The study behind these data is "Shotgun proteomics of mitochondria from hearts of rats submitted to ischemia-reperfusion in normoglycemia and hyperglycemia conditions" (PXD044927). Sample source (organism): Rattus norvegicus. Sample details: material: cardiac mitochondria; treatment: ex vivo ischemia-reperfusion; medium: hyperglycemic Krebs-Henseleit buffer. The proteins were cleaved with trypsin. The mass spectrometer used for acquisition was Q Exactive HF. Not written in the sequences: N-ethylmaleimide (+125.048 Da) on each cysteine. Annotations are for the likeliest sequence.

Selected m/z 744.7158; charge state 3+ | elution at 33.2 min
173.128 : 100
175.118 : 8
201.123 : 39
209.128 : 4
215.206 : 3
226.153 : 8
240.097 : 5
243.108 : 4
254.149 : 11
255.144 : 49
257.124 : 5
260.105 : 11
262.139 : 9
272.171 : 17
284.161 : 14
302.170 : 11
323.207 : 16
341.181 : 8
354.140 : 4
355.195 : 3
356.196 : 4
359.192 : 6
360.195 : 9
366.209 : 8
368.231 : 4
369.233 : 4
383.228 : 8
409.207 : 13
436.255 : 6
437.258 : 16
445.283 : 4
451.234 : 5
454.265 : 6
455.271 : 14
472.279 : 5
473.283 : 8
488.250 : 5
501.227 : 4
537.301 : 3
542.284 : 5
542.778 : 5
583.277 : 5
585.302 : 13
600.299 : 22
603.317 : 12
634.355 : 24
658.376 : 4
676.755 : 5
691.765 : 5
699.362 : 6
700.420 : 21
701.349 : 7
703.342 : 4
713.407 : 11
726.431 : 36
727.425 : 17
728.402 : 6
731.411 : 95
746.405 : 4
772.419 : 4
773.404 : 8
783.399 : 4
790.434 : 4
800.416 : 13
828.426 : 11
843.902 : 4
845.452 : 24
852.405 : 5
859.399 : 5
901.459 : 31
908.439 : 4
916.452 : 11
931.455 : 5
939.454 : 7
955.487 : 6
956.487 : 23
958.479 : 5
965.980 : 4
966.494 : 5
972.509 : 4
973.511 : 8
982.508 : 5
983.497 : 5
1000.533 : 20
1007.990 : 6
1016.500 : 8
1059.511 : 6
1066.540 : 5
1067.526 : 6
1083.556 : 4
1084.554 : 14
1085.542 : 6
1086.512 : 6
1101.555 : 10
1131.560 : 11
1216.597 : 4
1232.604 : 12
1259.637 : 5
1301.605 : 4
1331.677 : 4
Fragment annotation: [(262.139, "y(2) +DK"), (409.207, "y(3) +F"), (537.301, "y(4) +K"), (634.355, "y(5) +P"), (731.411, "y(6) +P"), (366.209, "y(6)(2+)"), (845.452, "y(7) +N"), (973.511, "y(8) +Q"), (1101.555, "y(9) +Q"), (1232.604, "y(10) +M"), (1331.677, "y(11) +V"), (852.405, "y(14)(2+) +EDQ"), (916.452, "y(15)(2+) +K"), (965.980, "y(16)(2+) +V"), (1016.500, "y(17)(2+) +T"), (201.123, "b(2) +TV"), (302.170, "b(3) +T"), (658.376, "b(6) +VKE"), (773.404, "b(7) +D"), (901.459, "b(8) +Q"), (451.234, "b(8)(2+)"), (1000.533, "b(9) +V"), (1131.560, "b(10) +M"), (1259.637, "b(11) +Q"), (713.407, "y(6)-H2O"), (828.426, "y(7)-NH3"), (955.487, "y(8)-H2O"), (956.487, "y(8)-NH3"), (1083.556, "y(9)-H2O"), (1084.554, "y(9)-NH3"), (542.284, "y(9)-H2O(2+)"), (542.778, "y(9)-NH3(2+)"), (843.902, "y(14)-NH3(2+)"), (1007.990, "y(17)-NH3(2+)"), (284.161, "b(3)-H2O"), (383.228, "b(4)-H2O"), (982.508, "b(9)-H2O"), (983.497, "b(9)-NH3"), (173.128, "a(2)"), (226.153, "internal-PK"), (243.108, "internal-QN"), (257.124, "internal-QQ"), (260.105, "internal-MQ"), (323.207, "internal-PPK"), (488.250, "internal-PKFD"), (501.227, "internal-KEDQ"), (585.302, "internal-PPKFD")]
Assignment: TVTVKEDQVMQQNPPKFDK, 99%
Elemental formula: C97H158N26O32S | Calculated mass: 2231.1256 Da | Matched intensity: 60% | Cleavages seen: 16 of 18 | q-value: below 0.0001 | Observed mass: 2231.126 Da | Residues the ladder does not order: T1-V2, D18-K19